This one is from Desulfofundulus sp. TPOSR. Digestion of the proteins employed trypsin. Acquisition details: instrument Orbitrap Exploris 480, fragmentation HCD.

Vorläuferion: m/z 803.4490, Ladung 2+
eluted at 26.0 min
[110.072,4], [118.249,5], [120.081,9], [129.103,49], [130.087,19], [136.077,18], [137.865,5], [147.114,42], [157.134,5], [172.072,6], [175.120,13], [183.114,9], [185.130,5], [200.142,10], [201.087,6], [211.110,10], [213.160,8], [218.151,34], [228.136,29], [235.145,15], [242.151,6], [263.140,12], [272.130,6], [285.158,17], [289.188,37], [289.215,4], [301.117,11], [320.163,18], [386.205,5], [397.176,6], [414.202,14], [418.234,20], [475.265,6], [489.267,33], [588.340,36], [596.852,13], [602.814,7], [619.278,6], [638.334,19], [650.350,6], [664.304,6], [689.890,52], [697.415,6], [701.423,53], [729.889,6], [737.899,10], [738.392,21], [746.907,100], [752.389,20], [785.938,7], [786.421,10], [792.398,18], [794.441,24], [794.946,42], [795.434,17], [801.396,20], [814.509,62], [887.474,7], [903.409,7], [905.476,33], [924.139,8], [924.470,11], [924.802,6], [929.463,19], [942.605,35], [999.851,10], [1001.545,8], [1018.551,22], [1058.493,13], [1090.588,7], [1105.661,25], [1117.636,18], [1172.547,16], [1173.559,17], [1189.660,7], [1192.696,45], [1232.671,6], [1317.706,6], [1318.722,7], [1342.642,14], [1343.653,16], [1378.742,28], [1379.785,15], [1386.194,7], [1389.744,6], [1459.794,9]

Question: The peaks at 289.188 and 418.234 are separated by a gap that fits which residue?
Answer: gap=129.046; residue=glutamate (E); residue mass=129.043

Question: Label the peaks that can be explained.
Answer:
- y1, 147.114
- y2, 218.151
- y3, 289.188
- y4, 418.234
- y5, 489.267
- y6, 588.340
- y7, 701.423
- y8, 814.509
- y9, 942.605
- y10, 1105.661
- y11, 1192.696
- y11(2+), 596.852
- y13, 1378.742
- y13(2+), 689.890
- y14(2+), 746.907
- b2, 228.136
- b3, 285.158
- b4, 414.202
- b6, 664.304
- b7, 792.398
- b8, 905.476
- b9, 1018.551
- b10, 1117.636
- b12, 1317.706
- b14, 1459.794
- y1-H2O, 129.103
- y1-NH3, 130.087
- y14-H2O(2+), 737.899
- y14-NH3(2+), 738.392
- b2-NH3, 211.110
- b4-NH3, 397.176
- b8-H2O, 887.474
- b9-NH3, 1001.545
- b12-H2O(2+), 650.350
- a2, 200.142
- a4, 386.205
- prec-H2O(2+), 794.441
- prec-NH3(2+), 794.946
- internal NG, 172.072
- internal AE, 201.087
- internal IV, 213.160
- internal NGE, 301.117
- Imm-Y, 136.077

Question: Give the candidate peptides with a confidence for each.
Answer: INGESYKIIVAEAAK - 99%

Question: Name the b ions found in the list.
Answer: b2, b3, b4, b6, b7, b8, b9, b10, b12 and b14.

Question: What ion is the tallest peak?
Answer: Peak at m/z 746.907, assigned y14(2+): the last 14 residues (NGESYKIIVAEAAK), charge 2+.